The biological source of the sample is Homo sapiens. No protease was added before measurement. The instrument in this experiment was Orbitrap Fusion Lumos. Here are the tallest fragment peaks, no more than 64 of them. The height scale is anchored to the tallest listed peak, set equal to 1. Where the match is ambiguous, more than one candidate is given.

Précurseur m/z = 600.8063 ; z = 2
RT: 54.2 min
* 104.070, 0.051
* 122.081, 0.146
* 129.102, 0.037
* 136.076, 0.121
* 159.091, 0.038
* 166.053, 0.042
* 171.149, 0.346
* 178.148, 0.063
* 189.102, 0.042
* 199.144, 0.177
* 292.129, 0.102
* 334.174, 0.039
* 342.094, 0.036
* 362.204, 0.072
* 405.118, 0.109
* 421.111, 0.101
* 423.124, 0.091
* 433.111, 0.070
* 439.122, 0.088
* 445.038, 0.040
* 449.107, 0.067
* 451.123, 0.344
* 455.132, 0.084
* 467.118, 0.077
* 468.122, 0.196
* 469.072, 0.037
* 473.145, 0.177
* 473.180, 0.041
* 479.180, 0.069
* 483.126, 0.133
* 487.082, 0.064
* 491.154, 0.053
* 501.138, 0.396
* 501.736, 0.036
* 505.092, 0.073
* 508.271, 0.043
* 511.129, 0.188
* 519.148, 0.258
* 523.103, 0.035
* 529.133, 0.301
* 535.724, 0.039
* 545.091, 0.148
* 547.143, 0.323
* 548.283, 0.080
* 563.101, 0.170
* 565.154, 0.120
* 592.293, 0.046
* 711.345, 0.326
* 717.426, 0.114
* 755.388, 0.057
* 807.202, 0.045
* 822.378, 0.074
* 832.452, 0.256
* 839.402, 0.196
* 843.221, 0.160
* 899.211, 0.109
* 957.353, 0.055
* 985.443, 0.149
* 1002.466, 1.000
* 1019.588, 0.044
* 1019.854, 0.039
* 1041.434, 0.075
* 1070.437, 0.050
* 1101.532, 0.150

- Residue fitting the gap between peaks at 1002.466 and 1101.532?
  Measured gap 99.066 versus residue mass 99.068: a match to valine (V).

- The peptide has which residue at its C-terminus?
  Lysine (K)

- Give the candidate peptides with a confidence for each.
  #1 VVYQYWNTK [99%]

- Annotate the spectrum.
  129.102 = y1-H2O | 136.076 = immonium Y | 159.091 = immonium W | 171.149 = a2 | 199.144 = b2 | 362.204 = b3 | 501.736 = y7++ | 548.283 = y4 | 592.293 = precursor-NH3++ | 711.345 = y5 | 822.378 = b6-NH3 | 839.402 = b6 | 985.443 = y7-NH3 | 1002.466 = y7 | 1101.532 = y8

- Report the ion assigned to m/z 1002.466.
  Peak at m/z 1002.466, assigned y7: the last 7 residues (YQYWNTK), charge 1+.

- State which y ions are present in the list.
  y4, y5, y7 and y8.